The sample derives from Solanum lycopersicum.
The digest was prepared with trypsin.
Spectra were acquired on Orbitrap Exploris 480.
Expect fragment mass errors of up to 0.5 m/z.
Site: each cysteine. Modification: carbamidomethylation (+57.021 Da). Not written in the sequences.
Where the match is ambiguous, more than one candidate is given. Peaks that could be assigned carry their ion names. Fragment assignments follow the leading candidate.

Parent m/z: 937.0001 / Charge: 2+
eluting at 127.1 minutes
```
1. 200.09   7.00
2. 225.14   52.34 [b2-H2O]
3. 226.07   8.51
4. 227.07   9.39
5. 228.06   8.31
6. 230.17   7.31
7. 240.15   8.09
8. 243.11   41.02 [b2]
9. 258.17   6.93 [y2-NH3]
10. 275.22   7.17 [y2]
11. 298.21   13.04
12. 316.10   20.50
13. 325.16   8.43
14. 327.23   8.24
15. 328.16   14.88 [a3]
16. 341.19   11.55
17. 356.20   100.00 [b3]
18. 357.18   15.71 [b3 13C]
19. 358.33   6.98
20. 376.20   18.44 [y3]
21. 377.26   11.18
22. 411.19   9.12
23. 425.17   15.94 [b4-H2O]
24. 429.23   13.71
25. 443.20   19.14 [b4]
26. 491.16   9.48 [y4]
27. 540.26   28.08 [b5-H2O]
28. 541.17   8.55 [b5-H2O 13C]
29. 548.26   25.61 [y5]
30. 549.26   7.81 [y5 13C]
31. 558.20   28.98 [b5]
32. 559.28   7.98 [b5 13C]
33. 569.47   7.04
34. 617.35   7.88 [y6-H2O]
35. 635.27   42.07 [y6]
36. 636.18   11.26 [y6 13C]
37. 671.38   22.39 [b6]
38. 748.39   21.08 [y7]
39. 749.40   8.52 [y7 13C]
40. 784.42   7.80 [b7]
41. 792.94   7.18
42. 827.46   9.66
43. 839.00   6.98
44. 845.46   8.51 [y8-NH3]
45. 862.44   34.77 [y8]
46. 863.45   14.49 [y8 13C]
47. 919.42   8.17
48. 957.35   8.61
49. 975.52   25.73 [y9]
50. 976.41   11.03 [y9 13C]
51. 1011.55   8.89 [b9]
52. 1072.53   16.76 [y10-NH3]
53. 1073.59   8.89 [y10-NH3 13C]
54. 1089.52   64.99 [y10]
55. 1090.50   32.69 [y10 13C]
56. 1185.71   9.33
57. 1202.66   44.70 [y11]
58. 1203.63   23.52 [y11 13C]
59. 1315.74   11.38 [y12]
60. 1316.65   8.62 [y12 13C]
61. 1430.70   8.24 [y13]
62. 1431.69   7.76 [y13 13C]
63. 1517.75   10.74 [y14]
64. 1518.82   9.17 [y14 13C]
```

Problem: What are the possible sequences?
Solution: [Acetyl]-SLLSDLINLNLSGDTQK
Certainty: high
Runners-up: none in contention

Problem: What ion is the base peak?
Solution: m/z 356.20 is due to b3, that is, the first 3 residues (SLL), charge 1+.